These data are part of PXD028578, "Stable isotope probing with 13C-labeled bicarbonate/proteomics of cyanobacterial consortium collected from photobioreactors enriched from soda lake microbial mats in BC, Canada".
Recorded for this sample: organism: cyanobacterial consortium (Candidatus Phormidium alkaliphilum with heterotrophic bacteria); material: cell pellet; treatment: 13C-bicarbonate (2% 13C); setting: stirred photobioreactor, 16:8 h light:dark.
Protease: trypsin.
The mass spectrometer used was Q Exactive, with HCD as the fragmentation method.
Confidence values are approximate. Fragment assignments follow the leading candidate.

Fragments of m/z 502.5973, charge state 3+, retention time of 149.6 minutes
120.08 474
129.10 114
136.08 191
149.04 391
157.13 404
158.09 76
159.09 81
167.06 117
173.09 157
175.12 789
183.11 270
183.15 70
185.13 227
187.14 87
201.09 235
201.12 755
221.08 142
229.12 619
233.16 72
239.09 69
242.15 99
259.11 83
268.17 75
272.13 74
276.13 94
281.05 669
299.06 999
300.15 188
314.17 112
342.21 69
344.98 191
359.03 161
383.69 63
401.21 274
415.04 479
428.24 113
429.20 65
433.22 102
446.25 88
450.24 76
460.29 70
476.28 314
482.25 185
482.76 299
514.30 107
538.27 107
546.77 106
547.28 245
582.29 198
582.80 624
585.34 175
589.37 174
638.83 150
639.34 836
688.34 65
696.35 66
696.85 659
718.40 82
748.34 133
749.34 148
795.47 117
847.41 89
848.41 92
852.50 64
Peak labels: 136.08 [Y immonium], 158.09 [y1-NH3], 175.12 [y1], 201.12 [a2], 229.12 [b2], 342.21 [b3], 482.76 [y7²⁺], 538.27 [y8-H2O²⁺], 547.28 [y8²⁺], 582.80 [y9²⁺], 639.34 [y10²⁺]
Leading candidate: VQ[+0.9840]IAEEYRNNLR
ID confidence: likely
Runners-up: IDIAEVVGFDRDR via the M+1 peak, unlikely
More than one peptide fits the precursor and some of the fragments.